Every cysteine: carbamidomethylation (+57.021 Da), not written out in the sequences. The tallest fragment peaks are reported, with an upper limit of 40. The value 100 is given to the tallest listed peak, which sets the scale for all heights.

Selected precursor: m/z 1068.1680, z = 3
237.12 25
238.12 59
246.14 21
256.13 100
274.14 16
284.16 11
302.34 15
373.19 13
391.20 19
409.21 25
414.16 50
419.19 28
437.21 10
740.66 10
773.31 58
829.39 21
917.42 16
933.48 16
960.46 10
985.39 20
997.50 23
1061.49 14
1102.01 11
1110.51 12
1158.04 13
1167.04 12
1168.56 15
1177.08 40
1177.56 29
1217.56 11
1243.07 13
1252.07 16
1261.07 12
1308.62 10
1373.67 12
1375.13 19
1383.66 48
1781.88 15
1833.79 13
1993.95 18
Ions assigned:
246.14 → y2
256.13 → b3-18
274.14 → b3
409.21 → a4
414.16 → internal PNSD
419.19 → b4-18
437.21 → b4
933.48 → y9
997.50 → y19^2+
1168.56 → y22-17^2+
1177.08 → y22^2+
1375.13 → y26-17^2+
1383.66 → y26^2+
1781.88 → y17
Proposed peptide: ATTYPNSDPFDPDARPTSHQAPSTTITSLN (uncertain, 60%)
Precursor neutral mass: 3201.482 Da

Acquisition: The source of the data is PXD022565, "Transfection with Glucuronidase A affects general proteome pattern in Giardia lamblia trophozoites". Source organism: Giardia duodenalis assemblage B. Peptides were produced with trypsin as the protease. Spectra were acquired by HCD fragmentation; the instrument was Q Exactive HF.